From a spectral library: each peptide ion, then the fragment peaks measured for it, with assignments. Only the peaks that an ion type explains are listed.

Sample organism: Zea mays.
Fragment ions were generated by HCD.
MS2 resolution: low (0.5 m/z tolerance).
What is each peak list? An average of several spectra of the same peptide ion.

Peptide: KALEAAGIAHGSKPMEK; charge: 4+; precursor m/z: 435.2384
129.08  100.00 (y1-H2O)
578.04  71.53 (y11++)
457.25  68.46 (y8++)
504.17  67.09 (y4)
776.42  51.66 (y7)
613.38  38.55 (y12++)
147.13  32.52 (y1)
492.71  32.52 (y9++)
157.03  30.03 (b3++)
442.09  28.76 (b4)
110.24  27.91 (imm H)
505.29  27.22 (y4 M+1)
495.18  27.17 (b5-H2O)
295.18  26.17 (b3-H2O)
258.07  24.16 (y2-H2O)
649.21  21.56 (y13++)
407.26  20.61 (y3)
313.16  19.71 (b3)
183.05  18.03 (b2-NH3)
425.18  17.57 (b4-NH3)
Certainty: 0.99